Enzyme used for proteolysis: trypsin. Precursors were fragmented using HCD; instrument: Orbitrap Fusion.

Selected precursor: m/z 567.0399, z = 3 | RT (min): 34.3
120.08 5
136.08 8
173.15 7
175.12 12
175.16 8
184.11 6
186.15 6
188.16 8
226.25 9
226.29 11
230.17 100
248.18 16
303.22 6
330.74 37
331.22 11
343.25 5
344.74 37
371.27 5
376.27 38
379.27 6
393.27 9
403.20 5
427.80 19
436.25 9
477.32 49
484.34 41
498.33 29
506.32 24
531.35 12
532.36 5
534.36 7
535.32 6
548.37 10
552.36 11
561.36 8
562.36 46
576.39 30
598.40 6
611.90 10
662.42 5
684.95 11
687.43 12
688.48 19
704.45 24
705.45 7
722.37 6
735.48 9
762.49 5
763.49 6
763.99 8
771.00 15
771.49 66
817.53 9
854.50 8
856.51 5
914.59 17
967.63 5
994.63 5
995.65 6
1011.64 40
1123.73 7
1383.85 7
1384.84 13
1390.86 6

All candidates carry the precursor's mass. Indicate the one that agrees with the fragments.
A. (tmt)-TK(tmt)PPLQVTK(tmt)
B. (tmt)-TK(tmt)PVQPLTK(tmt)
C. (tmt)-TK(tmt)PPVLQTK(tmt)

A, that is, (tmt)-TK(tmt)PPLQVTK(tmt). Number of matched b and y ions: 18 for A, 12 for B and 13 for C.

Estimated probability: 99%
Annotated peaks: 376.27 (y1 +K(tmt)), 477.32 (y2 +T), 576.39 (y3 +V), 704.45 (y4 +Q), 817.53 (y5 +L), 914.59 (y6 +P), 1011.64 (y7 +P), 506.32 (y7^2), 684.95 (y8^2 +K(tmt)), 331.22 (b1 +(tmt)-T), 688.48 (b2 +K(tmt)), 344.74 (b2^2), 393.27 (b3^2 +P), 498.33 (b5^2 +PL), 1123.73 (b6 +Q), 562.36 (b6^2), 611.90 (b7^2 +V), 662.42 (b8^2 +T), 687.43 (y4-NH3), 303.22 (a1), 561.36 (parent-NH3^3), 436.25 (internal-PPLQ), 535.32 (internal-PPLQV), 552.36 (internal-K(tmt)PP), 230.17 (intact tag)